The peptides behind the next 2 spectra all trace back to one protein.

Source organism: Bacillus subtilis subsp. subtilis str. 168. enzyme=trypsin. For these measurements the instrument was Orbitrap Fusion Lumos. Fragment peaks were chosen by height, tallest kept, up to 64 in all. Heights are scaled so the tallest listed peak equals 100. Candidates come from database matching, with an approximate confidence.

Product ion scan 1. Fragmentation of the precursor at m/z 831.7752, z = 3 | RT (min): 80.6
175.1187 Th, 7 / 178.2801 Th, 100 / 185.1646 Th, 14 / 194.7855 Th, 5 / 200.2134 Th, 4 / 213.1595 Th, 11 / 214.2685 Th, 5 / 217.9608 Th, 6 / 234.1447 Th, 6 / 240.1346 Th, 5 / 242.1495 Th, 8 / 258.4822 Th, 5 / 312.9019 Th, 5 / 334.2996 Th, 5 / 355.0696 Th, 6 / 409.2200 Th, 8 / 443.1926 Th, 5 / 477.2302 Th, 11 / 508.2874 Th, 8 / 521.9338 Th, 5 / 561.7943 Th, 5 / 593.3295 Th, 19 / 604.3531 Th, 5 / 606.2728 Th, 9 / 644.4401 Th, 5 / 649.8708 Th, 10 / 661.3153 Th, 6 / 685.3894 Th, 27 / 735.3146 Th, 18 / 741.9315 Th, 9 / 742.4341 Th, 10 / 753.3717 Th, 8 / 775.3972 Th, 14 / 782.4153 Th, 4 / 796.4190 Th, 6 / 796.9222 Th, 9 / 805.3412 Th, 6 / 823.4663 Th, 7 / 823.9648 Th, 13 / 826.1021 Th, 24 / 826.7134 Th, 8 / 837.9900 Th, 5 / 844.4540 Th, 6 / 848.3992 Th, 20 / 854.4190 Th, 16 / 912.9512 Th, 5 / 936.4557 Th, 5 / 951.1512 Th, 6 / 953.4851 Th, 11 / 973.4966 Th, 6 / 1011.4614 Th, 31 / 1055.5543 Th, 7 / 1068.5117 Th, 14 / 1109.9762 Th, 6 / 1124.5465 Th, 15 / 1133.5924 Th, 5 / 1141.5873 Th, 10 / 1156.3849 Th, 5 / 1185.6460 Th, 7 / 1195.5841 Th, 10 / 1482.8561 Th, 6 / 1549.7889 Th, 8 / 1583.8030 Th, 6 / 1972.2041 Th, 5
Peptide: VLFEKPTIQELALYLEENESK - confident, 99%
What each peak is:
234.1447,y2
477.2302,y4
606.2728,y5
735.3146,y6
848.3992,y7
1011.4614,y8
1124.5465,y9
1195.5841,y10
213.1595,b2
1185.6460,b10
593.3295,b10++
649.8708,b11++
685.3894,b12++
1482.8561,b13
741.9315,b13++
823.4663,b14++
185.1646,a2
826.1021,p-NH3+++
742.4341,b13++ M+1
823.9648,b14++ M+1

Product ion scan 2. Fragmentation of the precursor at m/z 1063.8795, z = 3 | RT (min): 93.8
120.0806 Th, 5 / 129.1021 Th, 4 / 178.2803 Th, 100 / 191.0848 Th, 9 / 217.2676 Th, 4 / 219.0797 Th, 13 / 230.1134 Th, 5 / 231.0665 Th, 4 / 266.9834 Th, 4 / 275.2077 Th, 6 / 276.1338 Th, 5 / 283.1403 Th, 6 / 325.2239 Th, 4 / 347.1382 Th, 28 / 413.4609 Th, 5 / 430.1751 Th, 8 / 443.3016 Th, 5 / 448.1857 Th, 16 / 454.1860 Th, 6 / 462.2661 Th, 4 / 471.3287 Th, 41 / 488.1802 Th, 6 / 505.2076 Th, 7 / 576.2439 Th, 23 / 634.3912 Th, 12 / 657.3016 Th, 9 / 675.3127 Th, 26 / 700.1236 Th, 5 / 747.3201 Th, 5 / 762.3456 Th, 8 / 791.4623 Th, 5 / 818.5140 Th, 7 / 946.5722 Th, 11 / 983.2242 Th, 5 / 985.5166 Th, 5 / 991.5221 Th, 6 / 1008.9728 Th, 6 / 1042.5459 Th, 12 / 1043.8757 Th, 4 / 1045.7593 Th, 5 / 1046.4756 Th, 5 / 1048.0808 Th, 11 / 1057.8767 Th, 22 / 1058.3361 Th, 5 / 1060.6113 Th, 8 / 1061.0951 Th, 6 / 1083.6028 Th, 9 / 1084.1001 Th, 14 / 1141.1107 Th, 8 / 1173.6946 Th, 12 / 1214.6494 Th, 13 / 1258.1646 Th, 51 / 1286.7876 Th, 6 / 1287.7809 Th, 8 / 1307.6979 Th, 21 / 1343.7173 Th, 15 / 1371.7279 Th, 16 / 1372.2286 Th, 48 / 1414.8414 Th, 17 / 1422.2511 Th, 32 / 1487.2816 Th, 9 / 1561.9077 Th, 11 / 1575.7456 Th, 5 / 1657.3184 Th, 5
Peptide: M[Oxidation]AQTGAVSFDAGTFEVFGALLNGAALYPVKK - confident, 99%
What each peak is:
275.2077,y2
471.3287,y4
634.3912,y5
818.5140,y7
946.5722,y9
1060.6113,y10
1173.6946,y11
1286.7876,y12
1414.8414,y14
1561.9077,y15
1048.0808,y20++
1083.6028,y21++
1141.1107,y22++
1214.6494,y23++
1258.1646,y24++
1307.6979,y25++
1371.7279,y27++
1422.2511,y28++
219.0797,b2
347.1382,b3
448.1857,b4
505.2076,b5
576.2439,b6
675.3127,b7
762.3456,b8
129.1021,y1-H2O
283.1403,b3-CH4SO
430.1751,b4-H2O
488.1802,b5-NH3
657.3016,b7-H2O
191.0848,a2
1042.5459,p-CH4SO+++
1057.8767,p-H2O+++
230.1134,int QT
276.1338,int FGA
325.2239,int PVK
120.0806,imm(F)
1084.1001,y21++ M+1
1287.7809,y12 M+1
1372.2286,y27++ M+1

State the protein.
Surfactin synthase subunit 2 (srfAB, Q04747).